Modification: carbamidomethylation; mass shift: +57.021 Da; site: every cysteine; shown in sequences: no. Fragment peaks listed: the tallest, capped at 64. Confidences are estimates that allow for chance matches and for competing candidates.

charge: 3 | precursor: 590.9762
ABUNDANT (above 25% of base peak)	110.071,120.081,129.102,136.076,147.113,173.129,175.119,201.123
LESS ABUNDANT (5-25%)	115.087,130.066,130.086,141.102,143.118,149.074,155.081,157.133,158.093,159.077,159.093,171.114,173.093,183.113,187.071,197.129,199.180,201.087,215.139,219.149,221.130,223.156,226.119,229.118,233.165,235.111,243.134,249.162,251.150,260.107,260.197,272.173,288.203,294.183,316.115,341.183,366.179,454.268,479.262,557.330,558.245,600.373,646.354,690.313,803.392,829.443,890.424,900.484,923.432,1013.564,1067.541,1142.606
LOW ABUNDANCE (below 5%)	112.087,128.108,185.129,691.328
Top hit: SLDAELEIANDPDKIK
Chance of being right: 0.99
PTMs: none; Molecular formula: C76H127N19O29; Precursor mass error: +1.2 ppm; Bonds covered: 8 of 15; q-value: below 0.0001; From protein: Dystonin (DST, G1T6S4); Taxon: Oryctolagus cuniculus; Residues whose order the peaks leave open: S1-L2, D3-L6, N10-D11, P12-K14
Fragment ions:
mz,ion
173.13,a2
129.10,y1-H2O
147.11,y1
201.12,b2
600.37,y5
130.09,y1-NH3
316.12,int. DAE
900.48,y8
1013.56,y9
341.18,int. PDK
1142.61,y10
829.44,y7
260.20,y2
454.27,int. PDKI
183.11,b2-H2O

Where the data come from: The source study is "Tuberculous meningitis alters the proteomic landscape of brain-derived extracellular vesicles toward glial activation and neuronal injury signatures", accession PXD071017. The sample derives from Oryctolagus cuniculus. Conditions of this sample: material: brain-derived extracellular vesicles. Proteolysis was carried out with trypsin. Acquisition instrument: Orbitrap Exploris 240.